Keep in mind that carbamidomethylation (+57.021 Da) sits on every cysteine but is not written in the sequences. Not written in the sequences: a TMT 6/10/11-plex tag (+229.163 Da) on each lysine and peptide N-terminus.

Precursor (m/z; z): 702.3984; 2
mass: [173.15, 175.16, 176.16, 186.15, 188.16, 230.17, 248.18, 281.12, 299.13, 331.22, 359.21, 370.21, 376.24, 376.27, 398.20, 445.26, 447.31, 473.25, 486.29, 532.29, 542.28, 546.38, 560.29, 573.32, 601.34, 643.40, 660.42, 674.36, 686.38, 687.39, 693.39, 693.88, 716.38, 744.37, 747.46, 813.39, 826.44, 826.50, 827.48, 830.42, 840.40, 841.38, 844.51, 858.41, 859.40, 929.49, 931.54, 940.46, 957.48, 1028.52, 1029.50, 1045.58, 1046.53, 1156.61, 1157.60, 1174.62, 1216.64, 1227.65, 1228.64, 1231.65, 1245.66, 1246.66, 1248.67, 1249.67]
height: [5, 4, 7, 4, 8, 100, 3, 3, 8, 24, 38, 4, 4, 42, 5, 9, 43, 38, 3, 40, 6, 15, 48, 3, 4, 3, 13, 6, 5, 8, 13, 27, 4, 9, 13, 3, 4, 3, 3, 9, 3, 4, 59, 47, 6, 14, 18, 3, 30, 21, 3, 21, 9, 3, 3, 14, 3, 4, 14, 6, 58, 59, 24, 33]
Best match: ENSPSNVAK
ID confidence: 0.99
Elemental formula: C54[13C]8H104N14[15N]2O20 | Calculated mass: 1402.7822 Da | Error: +0.0 ppm | Explained intensity: 70% | Backbone bonds with an ion: 8 of 8 | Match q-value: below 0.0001 | Protein's organism: Drosophila melanogaster | Measured neutral mass: 1402.782 Da
Identified fragments: y(1) (376.27) | y(2) (447.31) | y(3) (546.38) | y(4) (660.42) | y(5) (747.46) | y(6) (844.51) | y(7) (931.54) | y(8) (1045.58) | b(1) (359.21) | b(2) (473.25) | b(3) (560.29) | b(5) (744.37) | b(6) (858.41) | b(7) (957.48) | b(8) (1028.52) | y(4)-NH3 (643.40) | y(6)-H2O (826.50) | y(6)-NH3 (827.48) | b(3)-H2O (542.28) | b(6)-H2O (840.40) | b(6)-NH3 (841.38) | b(7)-NH3 (940.46) | a(1) (331.22) | a(2) (445.26) | a(3) (532.29) | a(5) (716.38) | a(6) (830.42) | a(7) (929.49) | p-H2O^2 (693.39) | p-NH3^2 (693.88) | internal NSP-H2O (281.12) | internal NSP (299.13) | internal PSNV (398.20) | cleaved tag (230.17)

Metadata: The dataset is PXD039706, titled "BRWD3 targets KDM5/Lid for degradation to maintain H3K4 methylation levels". Taxonomy: Drosophila melanogaster. Conditions of this sample: material: embryos; time: 18-24 h after egg laying; extract: anti-HA immunoprecipitation; mixed conditions: BRWD3-HA IP and Oregon-R control IP, 3 replicates each. The peptides result from digestion with trypsin. How were the spectra acquired? On Orbitrap Fusion, using HCD.